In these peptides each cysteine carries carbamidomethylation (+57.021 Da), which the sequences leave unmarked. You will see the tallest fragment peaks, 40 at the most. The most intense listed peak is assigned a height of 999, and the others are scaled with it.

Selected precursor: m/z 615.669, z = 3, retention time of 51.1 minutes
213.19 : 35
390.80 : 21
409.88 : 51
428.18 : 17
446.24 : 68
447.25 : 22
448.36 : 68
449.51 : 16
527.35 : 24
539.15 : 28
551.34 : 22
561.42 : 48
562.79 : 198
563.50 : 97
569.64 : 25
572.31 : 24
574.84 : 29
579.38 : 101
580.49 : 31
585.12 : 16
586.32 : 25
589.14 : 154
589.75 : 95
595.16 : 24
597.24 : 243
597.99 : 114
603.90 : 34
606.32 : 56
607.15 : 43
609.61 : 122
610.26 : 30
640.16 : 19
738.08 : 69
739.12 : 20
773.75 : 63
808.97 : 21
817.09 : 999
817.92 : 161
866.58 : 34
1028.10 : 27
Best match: LVSAGAVHYEPLGLYAGK
Probability correct: 0.99
Molecular formula: C86H133N21O24
Monoisotopic mass: 1843.9832 Da
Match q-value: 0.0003
Neutral mass: 1843.985 Da
Ions assigned:
- 213.19: b2
- 409.88: y8++
- 428.18: b5
- 551.34: y5
- 562.79: b11++
- 609.61: prec-H2O+++
- 738.08: y14++
- 773.75: y15++
- 817.09: y16++
- 866.58: y17++

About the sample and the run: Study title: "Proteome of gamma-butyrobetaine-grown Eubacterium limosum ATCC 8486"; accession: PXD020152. Sample species: Eubacterium limosum. Sample conditions: strain: ATCC 8486; genome: CP019962.1; material: cells; treatment: gamma-butyrobetaine as growth substrate; dose: 50 mM; medium: defined anaerobic low salt medium. Digestion was done with trypsin. Spectra were acquired on Orbitrap Fusion. Fragments were measured at unit resolution, so match them within 0.5 m/z.